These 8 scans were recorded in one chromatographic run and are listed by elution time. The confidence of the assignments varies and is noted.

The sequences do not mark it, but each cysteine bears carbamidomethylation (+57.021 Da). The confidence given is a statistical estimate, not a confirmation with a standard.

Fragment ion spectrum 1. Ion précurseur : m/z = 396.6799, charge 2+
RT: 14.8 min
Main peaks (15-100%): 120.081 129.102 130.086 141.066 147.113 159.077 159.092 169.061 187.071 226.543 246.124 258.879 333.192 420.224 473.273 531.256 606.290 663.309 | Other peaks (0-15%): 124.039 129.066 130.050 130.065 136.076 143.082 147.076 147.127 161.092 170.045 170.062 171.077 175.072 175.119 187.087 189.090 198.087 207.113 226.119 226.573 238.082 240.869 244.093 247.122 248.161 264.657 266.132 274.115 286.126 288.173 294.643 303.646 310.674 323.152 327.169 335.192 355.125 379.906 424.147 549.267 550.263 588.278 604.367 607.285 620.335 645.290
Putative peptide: EGGESWK (secure)
Precursor mass error: +0.3 ppm
Explained intensity: 55%
Bond coverage: 6 of 6
Annotation: 147.11: y1; 333.19: y2; 420.22: y3; 549.27: y4; 606.29: y5; 303.65: y5++; 663.31: y6; 187.07: b2; 244.09: b3; 129.10: y1-H2O; 130.09: y1-NH3; 531.26: y4-H2O; 266.13: y4-H2O++; 588.28: y5-H2O; 294.64: y5-H2O++; 323.15: y6-H2O++; 169.06: b2-H2O; 355.13: b4-H2O; 159.08: a2; 159.09: W immonium; 170.06: b2-H2O 13C

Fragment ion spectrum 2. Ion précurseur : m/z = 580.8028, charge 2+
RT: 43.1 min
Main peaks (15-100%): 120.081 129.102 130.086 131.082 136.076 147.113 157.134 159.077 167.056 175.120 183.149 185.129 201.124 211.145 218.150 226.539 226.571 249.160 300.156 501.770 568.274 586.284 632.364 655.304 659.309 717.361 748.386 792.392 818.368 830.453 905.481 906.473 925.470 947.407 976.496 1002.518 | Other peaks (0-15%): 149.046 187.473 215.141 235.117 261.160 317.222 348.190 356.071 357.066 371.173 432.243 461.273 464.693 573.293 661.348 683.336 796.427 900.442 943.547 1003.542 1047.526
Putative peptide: SAPLCSLDVAK (secure)
Precursor mass error: +0.3 ppm
Explained intensity: 28%
Bond coverage: 8 of 10
Annotation: 147.11: y1; 218.15: y2; 317.22: y3; 432.24: y4; 632.36: y6; 792.39: y7; 905.48: y8; 501.77: y9++; 159.08: b2; 129.10: y1-H2O; 130.09: y1-NH3; 201.12: y2-NH3; 131.08: a2; 371.17: internal PLC
Probably co-isolated: KNVEDPLEYSYTER/3 at m/z 581.61, with 175.12: y1; 568.27: y4; 586.28: b5; 655.30: y5; 683.34: b6; 796.43: b7; 818.37: y6; 925.47: b8; 947.41: y7

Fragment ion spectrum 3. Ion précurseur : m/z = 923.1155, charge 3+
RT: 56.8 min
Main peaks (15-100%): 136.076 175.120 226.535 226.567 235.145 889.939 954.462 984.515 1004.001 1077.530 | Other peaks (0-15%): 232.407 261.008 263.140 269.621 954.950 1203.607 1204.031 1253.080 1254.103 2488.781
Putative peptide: VYTSYFVEPSNQRPDQTPIAPSDR (probable)
Precursor mass error: -0.1 ppm
Explained intensity: 46%
Bond coverage: 7 of 23
Annotation: 175.12: y1; 984.52: y9; 889.94: y16++; 954.46: y17++; 1004.00: y18++; 1077.53: y19++; 1253.08: y22++; 263.14: b2; 235.15: a2; 136.08: Y immonium

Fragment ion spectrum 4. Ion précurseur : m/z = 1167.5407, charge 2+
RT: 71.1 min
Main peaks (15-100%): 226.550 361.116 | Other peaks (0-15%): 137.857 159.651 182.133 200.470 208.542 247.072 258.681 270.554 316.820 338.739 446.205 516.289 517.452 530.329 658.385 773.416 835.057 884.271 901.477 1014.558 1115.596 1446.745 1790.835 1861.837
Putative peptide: MDNIAGDGDCGLTLQDGANGVLK (probable)
Precursor mass error: +1.8 ppm
Explained intensity: 29%
Bond coverage: 8 of 22
Annotation: 530.33: y5; 658.39: y7; 773.42: y8; 901.48: y9; 1014.56: y10; 1115.60: y11; 247.07: b2; 361.12: b3

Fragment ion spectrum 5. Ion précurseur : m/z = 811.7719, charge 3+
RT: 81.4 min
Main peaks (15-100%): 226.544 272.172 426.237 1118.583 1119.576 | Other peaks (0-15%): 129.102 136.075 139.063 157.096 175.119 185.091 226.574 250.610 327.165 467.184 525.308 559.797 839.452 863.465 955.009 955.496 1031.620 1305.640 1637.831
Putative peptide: VPSAAVPSPQTLEALENLTKDPR (uncertain)
Annotation: 175.12: y1; 272.17: y2; 955.01: y17++; 426.24: b5; 525.31: b6; 955.50: y8-NH3; 327.17: internal PQT

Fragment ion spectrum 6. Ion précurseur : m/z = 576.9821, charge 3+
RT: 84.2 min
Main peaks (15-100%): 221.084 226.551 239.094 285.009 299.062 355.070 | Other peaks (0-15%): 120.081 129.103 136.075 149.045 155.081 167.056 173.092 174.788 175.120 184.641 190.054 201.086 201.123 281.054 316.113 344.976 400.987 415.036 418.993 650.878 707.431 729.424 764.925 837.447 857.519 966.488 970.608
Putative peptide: AEDLAQMIKDVQVLR (probable)
Precursor mass error: +0.3 ppm
Explained intensity: 13%
Bond coverage: 7 of 14
Annotation: 175.12: y1; 729.42: y6; 857.52: y7; 970.61: y8; 650.88: y11++; 764.93: y13++; 201.09: b2; 316.11: b3; 173.09: a2

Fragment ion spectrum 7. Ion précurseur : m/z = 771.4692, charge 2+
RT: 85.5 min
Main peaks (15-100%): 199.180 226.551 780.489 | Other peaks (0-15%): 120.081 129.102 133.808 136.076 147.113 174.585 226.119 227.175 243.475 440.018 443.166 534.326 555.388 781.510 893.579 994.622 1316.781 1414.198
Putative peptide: LISSFTLPQPLVVK (probable)
Precursor mass error: +0.6 ppm
Explained intensity: 39%
Bond coverage: 6 of 13
Annotation: 147.11: y1; 555.39: y5; 780.49: y7; 893.58: y8; 994.62: y9; 227.18: b2; 129.10: y1-H2O; 199.18: a2; 120.08: F immonium

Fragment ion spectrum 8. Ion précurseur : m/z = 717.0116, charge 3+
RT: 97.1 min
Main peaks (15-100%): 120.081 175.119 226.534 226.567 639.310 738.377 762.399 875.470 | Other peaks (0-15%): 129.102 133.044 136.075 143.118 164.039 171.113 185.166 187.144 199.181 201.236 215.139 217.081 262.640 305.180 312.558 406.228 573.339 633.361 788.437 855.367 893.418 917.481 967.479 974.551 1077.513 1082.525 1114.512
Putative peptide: VGNPDWADLVDTQVTDFTR (probable)
Precursor mass error: +0.3 ppm
Explained intensity: 26%
Bond coverage: 6 of 18
Annotation: 175.12: y1; 639.31: y5; 738.38: y6; 967.48: y8; 1082.53: y9; 855.37: b8; 129.10: a2; 120.08: F immonium

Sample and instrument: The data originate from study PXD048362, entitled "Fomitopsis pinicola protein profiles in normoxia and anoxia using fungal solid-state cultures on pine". This sample is of Fomitopsis pinicola origin. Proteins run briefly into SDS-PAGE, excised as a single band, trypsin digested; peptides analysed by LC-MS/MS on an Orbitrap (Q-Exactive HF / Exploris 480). Protease used: trypsin. Tandem mass spectra were obtained on Orbitrap Exploris 480.